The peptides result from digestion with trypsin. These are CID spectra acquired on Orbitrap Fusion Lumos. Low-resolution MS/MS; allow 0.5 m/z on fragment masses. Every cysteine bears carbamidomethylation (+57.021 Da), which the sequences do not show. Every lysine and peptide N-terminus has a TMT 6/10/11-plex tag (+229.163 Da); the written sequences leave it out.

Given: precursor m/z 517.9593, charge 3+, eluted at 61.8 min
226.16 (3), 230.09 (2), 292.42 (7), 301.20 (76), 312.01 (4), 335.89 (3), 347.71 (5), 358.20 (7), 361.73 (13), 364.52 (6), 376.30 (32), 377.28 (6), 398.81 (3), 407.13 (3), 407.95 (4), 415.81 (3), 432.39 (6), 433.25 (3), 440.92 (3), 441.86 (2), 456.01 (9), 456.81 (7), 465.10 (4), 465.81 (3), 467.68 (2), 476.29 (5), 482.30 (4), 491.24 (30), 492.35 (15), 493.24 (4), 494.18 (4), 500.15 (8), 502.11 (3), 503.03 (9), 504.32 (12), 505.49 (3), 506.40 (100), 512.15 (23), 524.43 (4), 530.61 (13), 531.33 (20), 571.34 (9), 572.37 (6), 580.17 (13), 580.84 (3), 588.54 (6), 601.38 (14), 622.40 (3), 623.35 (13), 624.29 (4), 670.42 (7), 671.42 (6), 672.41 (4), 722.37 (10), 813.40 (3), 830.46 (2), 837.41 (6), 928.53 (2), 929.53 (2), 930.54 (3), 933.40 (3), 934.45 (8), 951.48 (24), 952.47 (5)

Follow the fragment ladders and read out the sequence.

Precursor m/z 517.9593, charge 3+, neutral mass 1550.856 Da.

y series read C-terminus first; origin at water plus a proton (19.018):
y1 376.30: +357.28 = K(+229.16)
y2 504.32: +128.02 = Q
y3 601.38: +97.06 = P
y5 830.46: +229.08 = perhaps D + N, or Q + T (order unknown)
y6 929.53: +99.07 = V
MH+ minus the last y ion: 622.33 = a stretch that the mass alone does not identify

b series read N-terminus first; origin at a proton (1.007):
b 623.35: +622.34 = a stretch that the mass alone does not identify
b 722.37: +99.02 = V
b 837.41: +115.04 = D
b 951.48: +114.07 = N
Mass difference, last b ion to MH+ minus H2O: 582.37 = a stretch that the mass alone does not identify

Reading, N- to C-terminus: [gap 622.34]VDNPQK (unresolved stretches are given as masses).

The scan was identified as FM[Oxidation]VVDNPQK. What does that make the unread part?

[TMT6plex]-FM[Oxidation]V accounts for the 622.34 gap (calc. 622.335).
Total: 1550.853 Da calculated, 1550.856 Da from the precursor.

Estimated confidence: firm, 99%
Fragment assignments:
| m/z | ion |
|---|---|
| 301.20 | y3++ |
| 361.73 | b4++ |
| 376.30 | y1 |
| 415.81 | y5++ |
| 504.32 | y2 |
| 505.49 | y2 M+1 |
| 512.15 | precursor-H2O+++ |
| 601.38 | y3 |
| 623.35 | b3 |
| 624.29 | b3 M+1 |
| 722.37 | b4 |
| 830.46 | y5 |
| 837.41 | b5 |
| 929.53 | y6 |
| 951.48 | b6 |
| 952.47 | b6 M+1 |